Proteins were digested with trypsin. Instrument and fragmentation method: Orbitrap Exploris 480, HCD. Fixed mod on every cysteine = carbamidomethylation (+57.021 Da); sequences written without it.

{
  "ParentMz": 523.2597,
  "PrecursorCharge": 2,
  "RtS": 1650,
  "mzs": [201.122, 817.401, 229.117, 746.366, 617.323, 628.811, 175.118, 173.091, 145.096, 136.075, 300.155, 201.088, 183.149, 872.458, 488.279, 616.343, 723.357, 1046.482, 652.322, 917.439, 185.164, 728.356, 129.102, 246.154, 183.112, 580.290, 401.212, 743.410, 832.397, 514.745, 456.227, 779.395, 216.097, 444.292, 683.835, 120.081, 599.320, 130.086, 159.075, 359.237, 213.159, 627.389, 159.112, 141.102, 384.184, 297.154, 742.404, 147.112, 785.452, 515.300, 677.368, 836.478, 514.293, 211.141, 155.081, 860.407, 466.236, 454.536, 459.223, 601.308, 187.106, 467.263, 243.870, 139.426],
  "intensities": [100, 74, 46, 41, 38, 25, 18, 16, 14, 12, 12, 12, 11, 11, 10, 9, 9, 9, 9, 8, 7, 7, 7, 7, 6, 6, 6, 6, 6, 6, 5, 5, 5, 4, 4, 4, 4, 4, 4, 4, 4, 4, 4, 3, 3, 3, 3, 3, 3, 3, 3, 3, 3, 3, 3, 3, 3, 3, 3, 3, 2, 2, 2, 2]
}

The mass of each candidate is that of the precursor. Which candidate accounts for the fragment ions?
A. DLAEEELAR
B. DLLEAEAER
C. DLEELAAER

A = DLAEEELAR.

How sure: secure, 99%
Annotated peaks: y1 (175.118), y2 (246.154), y3 (359.237), y4 (488.279), y5 (617.323), y6 (746.366), y7 (817.401), b2 (229.117), b3 (300.155), y6-H2O (728.356), a2 (201.122), parent-NH3 2+ (514.745), internal-AE-CO (173.091), internal-AE (201.088)